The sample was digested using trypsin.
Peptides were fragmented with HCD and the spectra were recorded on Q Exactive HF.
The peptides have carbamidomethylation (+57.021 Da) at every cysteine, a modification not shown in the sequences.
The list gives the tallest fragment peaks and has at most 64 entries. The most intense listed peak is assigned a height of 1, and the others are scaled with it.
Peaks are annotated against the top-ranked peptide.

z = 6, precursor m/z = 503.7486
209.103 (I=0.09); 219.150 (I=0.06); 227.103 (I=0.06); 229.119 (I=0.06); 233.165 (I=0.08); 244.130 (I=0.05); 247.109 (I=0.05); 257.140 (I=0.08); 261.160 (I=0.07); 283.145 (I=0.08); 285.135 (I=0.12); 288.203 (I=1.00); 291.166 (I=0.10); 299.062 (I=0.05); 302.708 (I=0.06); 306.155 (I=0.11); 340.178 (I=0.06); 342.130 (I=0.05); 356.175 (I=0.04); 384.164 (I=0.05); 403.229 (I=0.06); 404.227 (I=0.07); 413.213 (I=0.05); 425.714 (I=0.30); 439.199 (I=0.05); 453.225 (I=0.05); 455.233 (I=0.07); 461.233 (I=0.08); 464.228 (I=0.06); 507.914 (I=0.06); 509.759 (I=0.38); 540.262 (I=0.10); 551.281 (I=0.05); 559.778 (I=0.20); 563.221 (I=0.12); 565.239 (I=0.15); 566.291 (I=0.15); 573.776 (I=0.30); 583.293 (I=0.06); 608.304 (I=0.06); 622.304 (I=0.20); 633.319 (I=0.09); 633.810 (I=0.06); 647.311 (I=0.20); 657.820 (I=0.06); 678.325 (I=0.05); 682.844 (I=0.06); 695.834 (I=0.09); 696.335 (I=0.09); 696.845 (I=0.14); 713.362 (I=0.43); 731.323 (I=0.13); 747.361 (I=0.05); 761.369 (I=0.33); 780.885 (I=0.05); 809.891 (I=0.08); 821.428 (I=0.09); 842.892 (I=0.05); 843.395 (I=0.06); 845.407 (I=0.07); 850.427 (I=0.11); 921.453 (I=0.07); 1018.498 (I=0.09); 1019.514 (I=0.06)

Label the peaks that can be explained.
288.203	y2 +LR
403.229	y3 +D
566.291	y4 +Y
713.362	y5 +F
850.427	y6 +H
425.714	y6++
921.453	y7 +A
461.233	y7++
509.759	y8++ +P
340.178	y8+++
583.293	y9++ +F
747.361	y17+++
657.820	b11++
780.885	b13++ +FV
845.407	b14++ +E
696.335	y5-NH3
209.103	int AH
229.119	int VE
257.140	int HF-CO
285.135	int HF
306.155	int PAH
453.225	int FPAH
563.221	int HFYD

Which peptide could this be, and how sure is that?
{"APPVEHFDRQHFVEYFPAHFYDLR": "secure"}

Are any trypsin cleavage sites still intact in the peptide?
1 missed: after R9.

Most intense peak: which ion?
Peak at m/z 288.203, assigned y2: the last 2 residues (LR), charge 1+.

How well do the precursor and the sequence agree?
Error in ppm: +2.3 (calculated m/z 503.7474).

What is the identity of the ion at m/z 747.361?
m/z 747.361 is y17+++: the last 17 residues (DRQHFVEYFPAHFYDLR), charge 3+.